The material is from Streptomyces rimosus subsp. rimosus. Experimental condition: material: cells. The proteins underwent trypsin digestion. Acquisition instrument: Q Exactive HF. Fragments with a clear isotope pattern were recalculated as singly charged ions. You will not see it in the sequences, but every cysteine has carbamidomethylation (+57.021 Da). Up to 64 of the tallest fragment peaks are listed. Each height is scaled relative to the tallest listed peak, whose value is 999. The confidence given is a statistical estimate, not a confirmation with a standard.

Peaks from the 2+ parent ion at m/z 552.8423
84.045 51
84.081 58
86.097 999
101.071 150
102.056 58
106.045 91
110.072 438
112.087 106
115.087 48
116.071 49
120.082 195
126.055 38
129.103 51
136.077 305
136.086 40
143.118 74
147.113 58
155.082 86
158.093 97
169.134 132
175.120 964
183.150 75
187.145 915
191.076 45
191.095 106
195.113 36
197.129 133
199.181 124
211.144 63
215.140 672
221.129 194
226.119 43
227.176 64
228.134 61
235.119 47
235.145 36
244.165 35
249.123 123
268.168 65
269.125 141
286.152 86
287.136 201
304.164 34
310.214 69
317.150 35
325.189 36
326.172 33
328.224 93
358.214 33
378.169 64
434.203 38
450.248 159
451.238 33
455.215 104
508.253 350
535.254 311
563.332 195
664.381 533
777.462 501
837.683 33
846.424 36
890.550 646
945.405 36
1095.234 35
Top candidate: TLLLTLFQR
Confidence: secure
Modifications: none
Molecular formula: C52H89N13O13
Error: -0.2 ppm
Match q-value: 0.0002
Source protein: DNA topoisomerase (ATP-hydrolyzing) (gyrB2, A0ABY3YWQ7)
Organism: Streptomyces rimosus
Peak annotations: 86.097 (imm. L/I), 175.120 (y1+), 187.145 (a2+), 215.140 (b2+), 890.550 (y7+), 664.381 (y5+), 777.462 (y6+), 563.332 (y4+), 120.082 (imm. F), 450.248 (y3+), 101.071 (imm. Q), 197.129 (b2-H2O+), 199.181 (internal LL-CO), 112.087 (imm. R-NH3), 158.093 (y1-NH3+), 328.224 (b3+), 286.152 (y2-NH3+), 310.214 (b3-H2O+), 227.176 (internal LL), 84.045 (imm. Q-NH3)